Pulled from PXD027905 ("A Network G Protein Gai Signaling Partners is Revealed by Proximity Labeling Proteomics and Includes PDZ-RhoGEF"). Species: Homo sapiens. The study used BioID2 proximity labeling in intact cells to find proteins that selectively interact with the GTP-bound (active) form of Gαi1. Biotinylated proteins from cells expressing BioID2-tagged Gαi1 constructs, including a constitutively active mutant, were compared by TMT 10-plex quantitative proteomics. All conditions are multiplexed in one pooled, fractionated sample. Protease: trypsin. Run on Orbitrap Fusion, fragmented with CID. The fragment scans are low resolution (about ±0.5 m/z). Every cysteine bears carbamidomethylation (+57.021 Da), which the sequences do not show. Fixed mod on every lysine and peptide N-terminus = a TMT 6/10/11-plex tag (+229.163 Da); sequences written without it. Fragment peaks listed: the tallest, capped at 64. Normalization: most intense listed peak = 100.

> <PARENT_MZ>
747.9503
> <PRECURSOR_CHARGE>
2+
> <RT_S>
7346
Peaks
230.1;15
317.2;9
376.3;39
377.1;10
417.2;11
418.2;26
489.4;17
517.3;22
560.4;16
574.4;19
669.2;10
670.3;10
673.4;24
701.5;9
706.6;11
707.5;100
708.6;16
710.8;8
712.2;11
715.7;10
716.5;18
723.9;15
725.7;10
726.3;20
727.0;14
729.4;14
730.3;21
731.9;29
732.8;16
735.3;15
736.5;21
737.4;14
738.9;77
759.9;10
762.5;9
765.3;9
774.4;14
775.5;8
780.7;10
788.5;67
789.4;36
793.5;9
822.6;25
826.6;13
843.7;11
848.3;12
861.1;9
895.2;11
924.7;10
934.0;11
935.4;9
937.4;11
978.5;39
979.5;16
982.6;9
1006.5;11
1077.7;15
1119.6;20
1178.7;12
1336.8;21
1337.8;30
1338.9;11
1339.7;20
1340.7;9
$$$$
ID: STVGVDFALK (confidence 99%)
Modifications: only the fixed ones | Molecular formula: C63[13C]8H117N13[15N]2O19 | Monoisotopic mass: 1493.8859 Da | Explained intensity: 53% | Cleavages seen: 9 of 9 | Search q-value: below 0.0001 | From protein: Ras-related protein Rab-7L1 (RAB29, O14966) | Protein positions: 38-47 | Species: Homo sapiens | Observed mass: 1493.886 Da | Order not fixed by the main ion series: none
Interpreted peaks:
| m/z | ion |
|---|---|
| 317.2 | b1 |
| 376.3 | y1 |
| 377.1 | y1 13C |
| 418.2 | b2 |
| 489.4 | y2 |
| 517.3 | b3 |
| 560.4 | y3 |
| 574.4 | b4 |
| 673.4 | b5 |
| 707.5 | y4 |
| 708.6 | y4 13C |
| 738.9 | prec-H2O 2+ |
| 788.5 | b6 |
| 789.4 | b6 13C |
| 822.6 | y5 |
| 935.4 | b7 |
| 978.5 | y7 |
| 979.5 | y7 13C |
| 1006.5 | b8 |
| 1077.7 | y8 |
| 1119.6 | b9 |
| 1178.7 | y9 |